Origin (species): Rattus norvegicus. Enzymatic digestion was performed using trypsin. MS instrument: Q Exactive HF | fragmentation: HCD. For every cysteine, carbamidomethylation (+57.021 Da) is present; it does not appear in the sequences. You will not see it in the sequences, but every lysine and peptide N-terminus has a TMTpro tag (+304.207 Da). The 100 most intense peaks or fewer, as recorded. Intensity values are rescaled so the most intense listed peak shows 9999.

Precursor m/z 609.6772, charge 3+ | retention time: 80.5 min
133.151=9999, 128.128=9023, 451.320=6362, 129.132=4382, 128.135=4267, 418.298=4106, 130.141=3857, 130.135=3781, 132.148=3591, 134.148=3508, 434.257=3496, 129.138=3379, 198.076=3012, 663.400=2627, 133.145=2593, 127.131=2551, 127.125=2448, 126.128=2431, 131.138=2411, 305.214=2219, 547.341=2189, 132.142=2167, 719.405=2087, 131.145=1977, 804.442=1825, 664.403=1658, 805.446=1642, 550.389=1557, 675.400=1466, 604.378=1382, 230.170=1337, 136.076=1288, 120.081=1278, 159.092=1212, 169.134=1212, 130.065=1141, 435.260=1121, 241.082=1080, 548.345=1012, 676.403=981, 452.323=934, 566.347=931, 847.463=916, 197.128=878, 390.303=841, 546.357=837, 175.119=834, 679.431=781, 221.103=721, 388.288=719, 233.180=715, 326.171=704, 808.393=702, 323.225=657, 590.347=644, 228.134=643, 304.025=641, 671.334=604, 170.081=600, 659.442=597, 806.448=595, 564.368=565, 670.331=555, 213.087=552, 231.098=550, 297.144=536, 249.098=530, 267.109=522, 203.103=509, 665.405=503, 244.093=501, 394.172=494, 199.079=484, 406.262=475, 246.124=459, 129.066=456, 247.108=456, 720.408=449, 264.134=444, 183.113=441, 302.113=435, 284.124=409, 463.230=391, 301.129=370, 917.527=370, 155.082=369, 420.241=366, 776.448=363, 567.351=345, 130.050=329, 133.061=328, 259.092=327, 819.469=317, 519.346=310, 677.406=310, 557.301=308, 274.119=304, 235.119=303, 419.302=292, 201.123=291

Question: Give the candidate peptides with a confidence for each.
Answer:
* LWDQATEEVK - 99%

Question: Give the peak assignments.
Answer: y1 +K at 451.32 | y2 +V at 550.39 | y3 +E at 679.43 | b1 +L at 418.30 | b2 +W at 604.38 | b3 +D at 719.41 | b4 +Q at 847.46 | a1 at 390.30 | a4 at 819.47 | Imm-W at 159.09 | intact tag at 305.21 | reporter at 126.13 | reporter at 127.13 | reporter at 127.13 | reporter at 128.13 | reporter at 128.14 | reporter at 129.13 | reporter at 129.14 | reporter at 130.14 | reporter at 130.14 | reporter at 131.14 | reporter at 131.15 | reporter at 132.14 | reporter at 132.15 | reporter at 133.15 | reporter at 133.15 | reporter at 134.15 | b1 isotope at 419.30 | y1 isotope at 452.32 | b3 isotope at 720.41